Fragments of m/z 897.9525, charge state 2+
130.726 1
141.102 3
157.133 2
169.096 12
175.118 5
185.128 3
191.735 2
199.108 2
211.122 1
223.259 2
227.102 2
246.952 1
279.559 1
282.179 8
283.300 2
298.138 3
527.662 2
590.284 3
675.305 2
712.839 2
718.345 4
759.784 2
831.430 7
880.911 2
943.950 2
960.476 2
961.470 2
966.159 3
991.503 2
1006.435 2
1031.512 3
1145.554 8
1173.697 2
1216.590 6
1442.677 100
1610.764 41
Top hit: ALPAPEANAELQSNVDR
P(correct): 99%
Theoretical neutral mass: 1793.8908 Da
Backbone bonds with an ion: 11 of 16
From protein: Probable serine/threonine-protein kinase At1g54610 (At1g54610, Q9ZVM9)
Position in protein: 458-474
Protein's organism: Arabidopsis thaliana
Assignments: 141.102: internal PA-CO; 157.133: a2; 169.096: internal PA; 175.118: y1; 185.128: b2; 199.108: internal PE-CO; 227.102: internal PE; 282.179: b3; 298.138: internal APE; 590.284: y5; 712.839: y13-H2O²⁺; 718.345: y6; 831.430: y7; 960.476: y8; 1031.512: y9; 1145.554: y10; 1216.590: y11; 1442.677: y13; 1610.764: y15

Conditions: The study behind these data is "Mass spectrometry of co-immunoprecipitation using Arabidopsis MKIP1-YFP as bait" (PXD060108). Organism: Arabidopsis thaliana. Peptides were produced with trypsin as the protease. Which instrument? Q Exactive. Fragments with a clear isotope pattern were recalculated as singly charged ions.